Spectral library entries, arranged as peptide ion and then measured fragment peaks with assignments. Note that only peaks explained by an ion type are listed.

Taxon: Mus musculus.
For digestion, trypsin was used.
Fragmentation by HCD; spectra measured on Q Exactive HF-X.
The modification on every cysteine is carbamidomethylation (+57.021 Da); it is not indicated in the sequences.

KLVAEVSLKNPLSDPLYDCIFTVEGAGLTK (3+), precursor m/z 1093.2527
Peak: 1022.552, Intensity: 999 y10
Peak: 129.102, Intensity: 855 y1-H2O
Peak: 747.930, Intensity: 659 b14²⁺
Peak: 1410.691, Intensity: 611 y13
Peak: 892.454, Intensity: 610 y16²⁺
Peak: 875.483, Intensity: 587 y9
Peak: 675.367, Intensity: 501 y7
Peak: 546.325, Intensity: 489 y6
Peak: 1295.670, Intensity: 411 y12
Peak: 640.401, Intensity: 381 b6
Peak: 1573.759, Intensity: 368 y14
Peak: 774.436, Intensity: 366 y8
Peak: 1494.862, Intensity: 365 b14
Peak: 852.995, Intensity: 363 b16²⁺
Peak: 840.525, Intensity: 315 b8
Peak: 934.522, Intensity: 310 b17²⁺
Peak: 413.201, Intensity: 304 internal PLSD
Peak: 183.150, Intensity: 295 internal PL-CO
Peak: 992.052, Intensity: 275 b18²⁺
Peak: 1135.638, Intensity: 260 y11
Peak: 541.339, Intensity: 232 b5
Peak: 1082.670, Intensity: 224 b10
Peak: 341.256, Intensity: 224 b3
Peak: 1783.885, Intensity: 222 y16
Peak: 968.614, Intensity: 220 b9
Peak: 211.144, Intensity: 208 internal PL
Peak: 248.161, Intensity: 194 y2
Peak: 1146.574, Intensity: 194 y21-H2O²⁺
Peak: 418.267, Intensity: 193 y4
Peak: 489.233, Intensity: 192 internal DPLY
Peak: 1243.636, Intensity: 189 b22-H2O²⁺
Peak: 727.442, Intensity: 185 b7
Peak: 1098.549, Intensity: 176 y20²⁺
Peak: 1072.054, Intensity: 171 b19²⁺
Peak: 1128.594, Intensity: 161 b20²⁺
Peak: 646.899, Intensity: 154 b12²⁺
Peak: 412.291, Intensity: 151 b4
Peak: 1064.629, Intensity: 145 b10-H2O
Peak: 147.113, Intensity: 134 y1
Peak: 1319.663, Intensity: 132 y24²⁺
Peak: 120.081, Intensity: 127 Imm-F
Peak: 738.920, Intensity: 122 b14-H2O²⁺
Peak: 681.408, Intensity: 119 b13-H2O²⁺
Peak: 242.186, Intensity: 117 b2
Peak: 1202.141, Intensity: 106 b21²⁺
Peak: 323.243, Intensity: 93 b3-H2O
Peak: 925.513, Intensity: 93 b17-H2O²⁺
Peak: 690.422, Intensity: 92 b13²⁺
Peak: 762.353, Intensity: 92 internal PLYDCI
Peak: 1087.234, Intensity: 91 precursor-H2O³⁺
Peak: 796.458, Intensity: 90 b15²⁺
Peak: 489.306, Intensity: 89 y5
Peak: 1292.802, Intensity: 87 b12
Peak: 1379.843, Intensity: 86 b13
Peak: 1155.577, Intensity: 85 y21²⁺
Peak: 1518.810, Intensity: 85 y28²⁺
Peak: 1369.188, Intensity: 85 y25²⁺
Peak: 261.160, Intensity: 83 internal IF
Conf.: 99%

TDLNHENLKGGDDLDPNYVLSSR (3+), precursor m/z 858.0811
Peak: 935.495, Intensity: 999 y8
Peak: 819.377, Intensity: 528 b15²⁺
Peak: 468.251, Intensity: 309 y8²⁺
Peak: 1050.528, Intensity: 218 y9
Peak: 462.269, Intensity: 177 y4
Peak: 1065.530, Intensity: 160 b9
Peak: 705.319, Intensity: 148 b13²⁺
Peak: 561.340, Intensity: 139 y5
Peak: 299.209, Intensity: 128 internal LKG
Peak: 647.805, Intensity: 108 b12²⁺
Peak: 217.083, Intensity: 101 b2
Peak: 349.183, Intensity: 93 y3
Peak: 811.360, Intensity: 84 b15-NH3²⁺+i
Peak: 1163.596, Intensity: 82 y10
Peak: 136.076, Intensity: 79 Imm-Y
Peak: 824.359, Intensity: 78 b7
Peak: 1507.684, Intensity: 77 y14
Peak: 810.860, Intensity: 76 b15-NH3²⁺
Peak: 724.392, Intensity: 75 y6
Peak: 838.435, Intensity: 75 y7
Peak: 212.103, Intensity: 71 internal PN
Peak: 581.272, Intensity: 68 b5
Peak: 553.273, Intensity: 63 b10-NH3²⁺
Peak: 1122.543, Intensity: 57 b10
Peak: 110.072, Intensity: 55 Imm-H
Peak: 1637.722, Intensity: 53 b15
Peak: 762.361, Intensity: 53 b14²⁺+i
Peak: 761.856, Intensity: 52 b14²⁺
Peak: 1278.620, Intensity: 50 y11
Peak: 996.482, Intensity: 48 y18²⁺
Peak: 710.308, Intensity: 46 b6
Peak: 810.373, Intensity: 46 b15-H2O²⁺
Peak: 272.172, Intensity: 42 y5-H2O²⁺
Peak: 175.118, Intensity: 42 y1
Conf.: 99%

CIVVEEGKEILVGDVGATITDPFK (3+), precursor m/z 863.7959
Peak: 246.127, Intensity: 999 a2
Peak: 949.500, Intensity: 904 y9
Peak: 274.122, Intensity: 782 b2
Peak: 391.234, Intensity: 665 y3
Peak: 373.189, Intensity: 664 b3
Peak: 1220.618, Intensity: 531 y12
Peak: 217.082, Intensity: 414 internal TD
Peak: 431.214, Intensity: 367 internal TITD
Peak: 821.442, Intensity: 300 y7
Peak: 330.167, Intensity: 291 internal ITD
Peak: 1157.589, Intensity: 276 b10
Peak: 1044.505, Intensity: 234 b9
Peak: 607.309, Intensity: 225 y5
Peak: 506.261, Intensity: 195 y4
Peak: 892.480, Intensity: 195 y8
Peak: 1270.673, Intensity: 181 b11
Peak: 345.194, Intensity: 179 a3
Peak: 1048.568, Intensity: 173 y10
Peak: 272.124, Intensity: 168 internal VGD
Peak: 472.260, Intensity: 162 b4
Peak: 522.755, Intensity: 159 b9²⁺
Peak: 1319.686, Intensity: 158 y13
Peak: 720.395, Intensity: 144 y6
Peak: 1163.596, Intensity: 142 y11
Peak: 215.139, Intensity: 140 internal TI
Peak: 579.299, Intensity: 136 b10²⁺
Peak: 312.156, Intensity: 127 internal ITD-H2O
Peak: 635.840, Intensity: 104 b11²⁺
Peak: 129.102, Intensity: 103 y1-H2O
Peak: 197.128, Intensity: 102 internal TI-H2O
Peak: 771.393, Intensity: 99 b14²⁺
Peak: 385.208, Intensity: 99 internal LVGD
Peak: 730.347, Intensity: 86 b6
Peak: 189.087, Intensity: 85 internal TD-CO
Peak: 1109.090, Intensity: 76 y21²⁺
Peak: 147.113, Intensity: 74 y1
Peak: 685.374, Intensity: 74 b12²⁺
Peak: 601.303, Intensity: 71 b5
Peak: 133.043, Intensity: 67 a1
Peak: 931.489, Intensity: 64 y9-H2O
Peak: 120.081, Intensity: 57 Imm-F
Conf.: 90%

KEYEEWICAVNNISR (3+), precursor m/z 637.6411
Peak: 603.322, Intensity: 999 y5
Peak: 933.458, Intensity: 942 y8
Peak: 865.373, Intensity: 705 b6
Peak: 702.390, Intensity: 660 y6
Peak: 773.428, Intensity: 648 y7
Peak: 159.091, Intensity: 561 Imm-W
Peak: 133.043, Intensity: 534 Imm-C(cam)
Peak: 978.461, Intensity: 334 b7
Peak: 175.119, Intensity: 306 y1
Peak: 679.288, Intensity: 297 b5
Peak: 136.076, Intensity: 272 Imm-Y
Peak: 489.279, Intensity: 221 y4
Peak: 262.151, Intensity: 175 y2
Peak: 467.232, Intensity: 150 y8²⁺
Peak: 916.428, Intensity: 117 y8-NH3
Peak: 375.235, Intensity: 112 y3
Peak: 1209.530, Intensity: 107 b9
Peak: 102.056, Intensity: 97 Imm-E
Peak: 586.294, Intensity: 97 y5-NH3
Peak: 756.401, Intensity: 87 y7-NH3
Peak: 550.248, Intensity: 73 b4
Peak: 433.187, Intensity: 71 b6²⁺
Peak: 331.143, Intensity: 71 b5-H2O²⁺
Conf.: 99%